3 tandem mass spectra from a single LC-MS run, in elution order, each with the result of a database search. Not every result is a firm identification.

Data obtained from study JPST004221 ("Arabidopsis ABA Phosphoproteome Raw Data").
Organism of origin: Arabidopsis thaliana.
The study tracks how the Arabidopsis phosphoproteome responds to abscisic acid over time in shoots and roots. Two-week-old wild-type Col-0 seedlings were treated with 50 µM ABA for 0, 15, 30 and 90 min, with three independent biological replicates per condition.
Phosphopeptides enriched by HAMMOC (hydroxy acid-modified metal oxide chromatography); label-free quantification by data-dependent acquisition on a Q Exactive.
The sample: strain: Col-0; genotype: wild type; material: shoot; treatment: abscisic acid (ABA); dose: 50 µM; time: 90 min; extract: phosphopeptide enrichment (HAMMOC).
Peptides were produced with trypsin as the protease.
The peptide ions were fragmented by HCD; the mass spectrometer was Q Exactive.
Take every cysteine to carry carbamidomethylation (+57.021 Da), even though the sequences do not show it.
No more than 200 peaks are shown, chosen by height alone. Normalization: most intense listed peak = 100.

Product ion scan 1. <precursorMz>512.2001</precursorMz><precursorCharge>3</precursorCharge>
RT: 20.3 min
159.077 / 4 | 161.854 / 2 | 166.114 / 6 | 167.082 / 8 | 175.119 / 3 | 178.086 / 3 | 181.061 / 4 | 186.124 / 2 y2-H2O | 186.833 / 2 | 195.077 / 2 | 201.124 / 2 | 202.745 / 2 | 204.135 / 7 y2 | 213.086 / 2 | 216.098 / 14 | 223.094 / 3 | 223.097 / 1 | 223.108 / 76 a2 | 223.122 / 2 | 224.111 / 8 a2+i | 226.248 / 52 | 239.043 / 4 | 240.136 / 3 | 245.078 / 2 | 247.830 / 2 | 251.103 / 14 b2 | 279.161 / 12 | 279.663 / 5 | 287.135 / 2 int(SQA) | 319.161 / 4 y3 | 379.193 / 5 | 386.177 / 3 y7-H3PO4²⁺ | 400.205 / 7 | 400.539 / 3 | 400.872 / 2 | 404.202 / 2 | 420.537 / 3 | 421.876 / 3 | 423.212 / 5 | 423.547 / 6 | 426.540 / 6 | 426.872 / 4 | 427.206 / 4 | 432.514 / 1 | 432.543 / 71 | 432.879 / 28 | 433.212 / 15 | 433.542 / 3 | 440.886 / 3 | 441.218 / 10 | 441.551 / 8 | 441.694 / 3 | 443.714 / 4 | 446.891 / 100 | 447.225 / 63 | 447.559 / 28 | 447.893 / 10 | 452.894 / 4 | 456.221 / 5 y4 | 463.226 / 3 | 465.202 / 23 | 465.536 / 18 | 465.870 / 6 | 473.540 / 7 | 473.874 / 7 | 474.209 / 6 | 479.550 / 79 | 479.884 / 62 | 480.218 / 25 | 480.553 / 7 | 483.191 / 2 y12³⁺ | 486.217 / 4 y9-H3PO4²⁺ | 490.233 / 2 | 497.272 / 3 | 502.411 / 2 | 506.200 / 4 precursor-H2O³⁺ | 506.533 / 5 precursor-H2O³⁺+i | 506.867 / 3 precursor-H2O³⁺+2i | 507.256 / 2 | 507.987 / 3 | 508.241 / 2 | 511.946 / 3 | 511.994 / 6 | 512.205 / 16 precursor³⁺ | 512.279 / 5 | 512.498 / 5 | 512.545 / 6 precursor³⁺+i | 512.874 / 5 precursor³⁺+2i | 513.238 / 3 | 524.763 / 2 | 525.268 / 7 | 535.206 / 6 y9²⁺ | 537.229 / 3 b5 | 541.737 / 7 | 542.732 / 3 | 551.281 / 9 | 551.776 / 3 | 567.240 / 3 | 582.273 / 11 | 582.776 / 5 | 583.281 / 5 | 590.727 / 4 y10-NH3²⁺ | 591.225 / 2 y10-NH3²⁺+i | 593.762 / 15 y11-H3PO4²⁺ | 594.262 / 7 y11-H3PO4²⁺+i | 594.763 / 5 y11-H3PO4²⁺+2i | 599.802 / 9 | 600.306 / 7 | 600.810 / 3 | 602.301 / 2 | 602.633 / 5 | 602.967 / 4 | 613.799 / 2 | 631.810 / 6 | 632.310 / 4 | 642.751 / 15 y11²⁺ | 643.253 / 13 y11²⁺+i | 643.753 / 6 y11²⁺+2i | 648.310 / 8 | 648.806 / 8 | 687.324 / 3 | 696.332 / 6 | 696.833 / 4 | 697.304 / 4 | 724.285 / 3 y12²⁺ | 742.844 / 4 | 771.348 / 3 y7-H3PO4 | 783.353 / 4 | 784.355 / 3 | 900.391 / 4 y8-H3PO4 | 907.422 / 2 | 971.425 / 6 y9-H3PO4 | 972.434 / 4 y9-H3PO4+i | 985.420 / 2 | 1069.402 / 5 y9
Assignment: SYSQAEM(ox)S(ph)VHDGK
Probability correct: 0.99
Mass error: -1.4 ppm | Intensity explained: 22% | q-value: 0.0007

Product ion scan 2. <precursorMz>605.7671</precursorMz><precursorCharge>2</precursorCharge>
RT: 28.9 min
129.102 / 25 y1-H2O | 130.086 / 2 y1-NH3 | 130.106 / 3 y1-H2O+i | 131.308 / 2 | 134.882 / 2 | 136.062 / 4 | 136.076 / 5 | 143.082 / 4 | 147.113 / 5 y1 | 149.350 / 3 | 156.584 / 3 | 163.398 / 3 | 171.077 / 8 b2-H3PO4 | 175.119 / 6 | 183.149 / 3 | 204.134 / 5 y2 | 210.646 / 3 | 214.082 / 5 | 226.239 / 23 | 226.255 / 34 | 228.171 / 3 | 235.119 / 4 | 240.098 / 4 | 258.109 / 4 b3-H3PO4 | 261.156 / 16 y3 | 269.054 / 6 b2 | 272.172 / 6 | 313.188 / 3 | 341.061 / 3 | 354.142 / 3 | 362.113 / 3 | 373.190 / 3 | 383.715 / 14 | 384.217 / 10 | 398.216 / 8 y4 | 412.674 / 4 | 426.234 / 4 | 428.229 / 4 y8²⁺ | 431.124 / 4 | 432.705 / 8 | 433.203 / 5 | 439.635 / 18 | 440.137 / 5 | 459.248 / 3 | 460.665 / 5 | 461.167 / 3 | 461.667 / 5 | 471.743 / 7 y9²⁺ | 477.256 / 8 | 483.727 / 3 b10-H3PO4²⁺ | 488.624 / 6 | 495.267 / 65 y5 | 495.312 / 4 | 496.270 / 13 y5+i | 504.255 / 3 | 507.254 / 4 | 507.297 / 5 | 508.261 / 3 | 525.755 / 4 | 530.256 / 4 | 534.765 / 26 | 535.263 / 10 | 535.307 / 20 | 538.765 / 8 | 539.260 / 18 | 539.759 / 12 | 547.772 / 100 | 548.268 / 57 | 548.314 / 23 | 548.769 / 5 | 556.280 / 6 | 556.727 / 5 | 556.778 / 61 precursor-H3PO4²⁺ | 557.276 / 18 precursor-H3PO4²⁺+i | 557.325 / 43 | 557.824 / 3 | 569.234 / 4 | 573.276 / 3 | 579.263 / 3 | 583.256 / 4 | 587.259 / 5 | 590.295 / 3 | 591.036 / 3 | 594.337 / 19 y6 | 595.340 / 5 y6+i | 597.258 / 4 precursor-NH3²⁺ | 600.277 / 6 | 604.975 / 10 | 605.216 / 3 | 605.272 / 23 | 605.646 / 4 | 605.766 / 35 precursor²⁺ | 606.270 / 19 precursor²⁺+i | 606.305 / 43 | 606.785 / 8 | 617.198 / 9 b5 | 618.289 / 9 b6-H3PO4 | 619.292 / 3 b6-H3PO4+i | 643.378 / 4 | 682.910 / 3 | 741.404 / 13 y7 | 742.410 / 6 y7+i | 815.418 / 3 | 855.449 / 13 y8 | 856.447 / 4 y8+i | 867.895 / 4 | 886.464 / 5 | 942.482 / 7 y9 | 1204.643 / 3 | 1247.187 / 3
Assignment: S(ph)TSNFVPHGGK
Probability correct: 0.65
Next best: ST(ph)SNFVPHGGK (0.35)
The doubt is over which residue is modified.

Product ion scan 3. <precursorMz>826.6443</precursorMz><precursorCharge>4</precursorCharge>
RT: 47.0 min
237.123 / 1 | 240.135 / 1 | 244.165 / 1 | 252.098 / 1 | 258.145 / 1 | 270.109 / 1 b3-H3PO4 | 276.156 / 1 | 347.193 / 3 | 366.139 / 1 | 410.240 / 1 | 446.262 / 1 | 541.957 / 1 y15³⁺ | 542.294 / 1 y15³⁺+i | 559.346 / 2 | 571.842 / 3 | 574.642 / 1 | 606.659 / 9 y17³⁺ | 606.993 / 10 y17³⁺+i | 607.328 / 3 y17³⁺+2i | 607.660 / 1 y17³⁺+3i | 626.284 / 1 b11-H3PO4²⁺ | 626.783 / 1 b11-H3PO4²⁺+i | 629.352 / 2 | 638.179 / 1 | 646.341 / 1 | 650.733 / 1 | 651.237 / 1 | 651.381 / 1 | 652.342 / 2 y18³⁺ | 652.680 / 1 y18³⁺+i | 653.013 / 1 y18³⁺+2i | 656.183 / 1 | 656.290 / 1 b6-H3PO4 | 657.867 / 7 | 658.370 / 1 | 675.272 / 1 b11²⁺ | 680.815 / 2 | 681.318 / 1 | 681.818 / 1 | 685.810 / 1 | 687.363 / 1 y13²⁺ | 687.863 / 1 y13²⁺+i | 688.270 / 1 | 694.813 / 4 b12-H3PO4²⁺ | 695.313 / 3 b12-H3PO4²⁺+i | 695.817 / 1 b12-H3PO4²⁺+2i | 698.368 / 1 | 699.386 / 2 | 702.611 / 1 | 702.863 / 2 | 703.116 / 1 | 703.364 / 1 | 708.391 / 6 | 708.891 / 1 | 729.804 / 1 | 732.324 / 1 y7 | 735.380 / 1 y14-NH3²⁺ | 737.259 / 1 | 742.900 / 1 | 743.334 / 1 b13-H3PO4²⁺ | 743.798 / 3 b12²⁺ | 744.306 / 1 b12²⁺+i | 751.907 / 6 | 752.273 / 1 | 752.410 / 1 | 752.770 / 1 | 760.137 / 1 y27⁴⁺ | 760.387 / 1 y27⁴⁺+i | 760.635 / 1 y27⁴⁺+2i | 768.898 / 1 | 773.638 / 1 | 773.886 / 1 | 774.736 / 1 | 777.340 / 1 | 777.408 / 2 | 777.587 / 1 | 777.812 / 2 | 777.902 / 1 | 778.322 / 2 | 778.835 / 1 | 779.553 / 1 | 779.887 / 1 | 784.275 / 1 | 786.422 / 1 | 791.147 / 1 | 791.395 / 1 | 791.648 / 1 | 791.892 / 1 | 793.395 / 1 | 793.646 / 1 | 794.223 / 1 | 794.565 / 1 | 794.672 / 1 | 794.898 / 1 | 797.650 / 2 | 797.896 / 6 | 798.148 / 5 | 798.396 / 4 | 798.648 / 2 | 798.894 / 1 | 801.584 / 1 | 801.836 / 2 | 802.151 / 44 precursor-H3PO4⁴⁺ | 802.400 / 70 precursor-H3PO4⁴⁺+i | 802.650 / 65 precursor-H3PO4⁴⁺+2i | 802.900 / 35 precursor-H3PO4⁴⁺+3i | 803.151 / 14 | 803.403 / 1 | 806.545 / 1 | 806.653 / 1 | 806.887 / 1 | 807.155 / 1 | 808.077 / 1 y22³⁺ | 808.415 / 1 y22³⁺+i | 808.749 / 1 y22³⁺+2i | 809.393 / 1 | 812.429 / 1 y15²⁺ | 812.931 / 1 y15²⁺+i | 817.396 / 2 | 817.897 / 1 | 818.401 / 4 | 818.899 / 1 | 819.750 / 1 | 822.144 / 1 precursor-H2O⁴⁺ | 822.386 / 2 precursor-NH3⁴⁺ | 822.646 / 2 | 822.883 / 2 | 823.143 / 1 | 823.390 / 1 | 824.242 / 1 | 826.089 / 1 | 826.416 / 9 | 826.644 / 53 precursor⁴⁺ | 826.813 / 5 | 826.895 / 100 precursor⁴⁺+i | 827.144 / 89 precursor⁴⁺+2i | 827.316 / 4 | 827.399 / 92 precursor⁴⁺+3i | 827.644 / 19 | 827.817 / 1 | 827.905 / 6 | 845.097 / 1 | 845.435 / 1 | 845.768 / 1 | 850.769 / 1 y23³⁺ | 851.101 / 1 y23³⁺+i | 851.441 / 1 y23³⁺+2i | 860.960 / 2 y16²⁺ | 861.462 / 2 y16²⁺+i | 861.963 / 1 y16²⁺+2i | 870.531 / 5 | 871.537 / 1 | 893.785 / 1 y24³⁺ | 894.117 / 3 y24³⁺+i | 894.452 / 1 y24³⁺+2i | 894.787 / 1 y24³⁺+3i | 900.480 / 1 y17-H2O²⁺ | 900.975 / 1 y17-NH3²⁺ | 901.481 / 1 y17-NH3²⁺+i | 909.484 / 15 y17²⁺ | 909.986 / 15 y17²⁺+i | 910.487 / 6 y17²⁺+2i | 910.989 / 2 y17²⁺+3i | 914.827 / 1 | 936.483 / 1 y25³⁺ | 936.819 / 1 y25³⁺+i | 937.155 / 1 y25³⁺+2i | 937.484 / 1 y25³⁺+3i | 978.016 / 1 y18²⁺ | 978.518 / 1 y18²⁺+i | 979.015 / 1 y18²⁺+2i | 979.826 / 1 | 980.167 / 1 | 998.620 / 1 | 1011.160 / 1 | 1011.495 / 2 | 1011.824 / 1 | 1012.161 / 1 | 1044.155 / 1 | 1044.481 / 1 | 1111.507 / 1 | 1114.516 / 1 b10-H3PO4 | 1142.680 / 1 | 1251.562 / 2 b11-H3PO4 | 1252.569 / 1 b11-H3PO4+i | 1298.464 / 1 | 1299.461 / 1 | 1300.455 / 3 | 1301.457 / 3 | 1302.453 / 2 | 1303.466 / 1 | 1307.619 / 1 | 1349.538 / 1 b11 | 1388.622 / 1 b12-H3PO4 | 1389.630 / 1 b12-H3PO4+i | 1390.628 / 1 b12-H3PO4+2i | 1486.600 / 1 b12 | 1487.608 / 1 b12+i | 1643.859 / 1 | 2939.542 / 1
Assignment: (ac)-GS(ph)TEKEQTTQHHPPHISSLVVRPSGSNDR
Probability correct: 0.35
Next best: (ac)-GSTEKEQT(ph)TQHHPPHISSLVVRPSGSNDR (0.20); (ac)-GST(ph)EKEQTTQHHPPHISSLVVRPSGSNDR (0.15); (ac)-GSTEKEQTT(ph)QHHPPHISSLVVRPSGSNDR (0.15)
The doubt is over which residue is modified.